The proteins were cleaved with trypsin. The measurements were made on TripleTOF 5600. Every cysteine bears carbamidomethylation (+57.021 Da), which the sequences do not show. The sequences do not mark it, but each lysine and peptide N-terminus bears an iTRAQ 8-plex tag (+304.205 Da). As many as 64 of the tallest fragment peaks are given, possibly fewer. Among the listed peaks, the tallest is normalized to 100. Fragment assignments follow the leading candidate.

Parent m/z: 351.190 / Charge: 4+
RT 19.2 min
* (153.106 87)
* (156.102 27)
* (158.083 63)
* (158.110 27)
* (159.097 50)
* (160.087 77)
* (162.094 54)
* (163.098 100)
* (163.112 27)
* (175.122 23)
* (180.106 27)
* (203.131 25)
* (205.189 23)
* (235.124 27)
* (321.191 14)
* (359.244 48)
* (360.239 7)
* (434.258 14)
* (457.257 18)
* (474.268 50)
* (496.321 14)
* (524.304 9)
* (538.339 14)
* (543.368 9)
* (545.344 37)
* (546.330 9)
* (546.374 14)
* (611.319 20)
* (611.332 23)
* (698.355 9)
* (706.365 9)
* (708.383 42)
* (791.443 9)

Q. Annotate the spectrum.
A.
175.12  y1 +R
359.24  y3 +LA
474.27  y4 +D
611.33  y5 +H
708.38  y6 +P
434.26  b1 +E
791.44  b4 +LM(ox)P

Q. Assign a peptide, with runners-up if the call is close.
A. {"ELM(ox)PHDLAR": "99%"}